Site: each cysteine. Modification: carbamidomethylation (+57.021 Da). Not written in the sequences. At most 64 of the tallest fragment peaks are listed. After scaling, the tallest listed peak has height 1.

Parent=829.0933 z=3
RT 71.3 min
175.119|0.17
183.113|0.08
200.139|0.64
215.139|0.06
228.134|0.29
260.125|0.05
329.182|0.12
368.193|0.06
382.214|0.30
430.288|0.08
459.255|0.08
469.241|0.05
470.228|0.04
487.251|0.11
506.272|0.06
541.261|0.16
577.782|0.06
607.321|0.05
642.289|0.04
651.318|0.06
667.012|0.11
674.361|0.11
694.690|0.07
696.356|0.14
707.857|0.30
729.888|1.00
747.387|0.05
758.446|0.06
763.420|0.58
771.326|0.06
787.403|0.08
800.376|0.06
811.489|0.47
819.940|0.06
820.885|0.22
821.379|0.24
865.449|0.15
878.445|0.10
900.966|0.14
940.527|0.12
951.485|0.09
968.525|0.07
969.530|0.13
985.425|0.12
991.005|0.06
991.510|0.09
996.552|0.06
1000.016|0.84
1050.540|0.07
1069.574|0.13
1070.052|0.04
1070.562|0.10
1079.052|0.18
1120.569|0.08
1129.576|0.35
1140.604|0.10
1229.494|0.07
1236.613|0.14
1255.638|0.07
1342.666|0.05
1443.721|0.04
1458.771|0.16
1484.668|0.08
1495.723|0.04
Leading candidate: NITGTPTAGVDPQELIDTRPYAR (uncertain, 60%); alternatively NITGTPTAGVDPQELLDTRPYAR (outside chance, 35%)
I/L variants: identical fragment masses.
What each peak is under the best match:
ion	m/z
y1	175.119
a2	200.139
int. IT	215.139
b2	228.134
int. TGT	260.125
b3	329.182
b4-H2O	368.193
y6 2+	382.214
a5	459.255
b5-H2O	469.241
b5-NH3	470.228
b5	487.251
y4	506.272
int. PTAGVD	541.261
int. PQELID	696.356
y12 2+	729.888
y6	763.420
y13 2+	787.403
y15 2+	865.449
y7	878.445
y16 2+	900.966
y17 2+	951.485
y18-H2O 2+	991.005
y18-NH3 2+	991.510
y18 2+	1000.016
y19 2+	1050.540
y20-H2O 2+	1070.052
y20-H2O 2+ iso1	1070.562
y20 2+	1079.052
b21 2+	1120.569
y21 2+	1129.576
y12	1458.771

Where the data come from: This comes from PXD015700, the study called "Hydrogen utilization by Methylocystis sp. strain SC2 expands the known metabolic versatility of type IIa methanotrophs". The biological source of the sample is Methylocystis hydrogenophila. The sample: strain: SC2; material: cells. Digestion was done with trypsin. Spectra from Q Exactive.